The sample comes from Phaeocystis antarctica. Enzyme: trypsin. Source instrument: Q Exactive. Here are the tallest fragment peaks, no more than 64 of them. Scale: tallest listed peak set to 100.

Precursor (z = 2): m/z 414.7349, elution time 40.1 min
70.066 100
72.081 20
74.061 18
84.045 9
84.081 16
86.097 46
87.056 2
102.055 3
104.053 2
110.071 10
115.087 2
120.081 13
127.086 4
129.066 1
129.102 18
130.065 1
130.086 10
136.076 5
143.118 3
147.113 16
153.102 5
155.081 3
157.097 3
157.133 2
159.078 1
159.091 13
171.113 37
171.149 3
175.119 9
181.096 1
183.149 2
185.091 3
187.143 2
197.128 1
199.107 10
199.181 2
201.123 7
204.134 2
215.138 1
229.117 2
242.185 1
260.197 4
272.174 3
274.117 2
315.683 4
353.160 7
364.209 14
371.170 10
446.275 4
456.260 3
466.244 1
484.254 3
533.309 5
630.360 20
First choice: TPPSWLK
Reliability: secure, 99%
Modifications: none
Formula: C40H61N9O10
Matched intensity: 74%
Species: Phaeocystis antarctica
Observed mass: 827.455 Da
Order taken from the database: none
Peak assignments: 147.113 -> y1 | 260.197 -> y2 | 446.275 -> y3 | 533.309 -> y4 | 630.360 -> y5 | 315.683 -> y5 2+ | 364.209 -> y6 2+ | 199.107 -> b2 | 129.102 -> y1-H2O | 130.086 -> y1-NH3 | 242.185 -> y2-H2O | 181.096 -> b2-H2O | 74.061 -> a1 | 171.113 -> a2 | 157.097 -> internal-PS-CO | 185.091 -> internal-PS | 274.117 -> internal-SW | 353.160 -> internal-PSW-H2O | 371.170 -> internal-PSW | 484.254 -> internal-PSWL | 70.066 -> Imm-P | 84.081 -> Imm-K-NH3 | 86.097 -> Imm-L/I | 159.091 -> Imm-W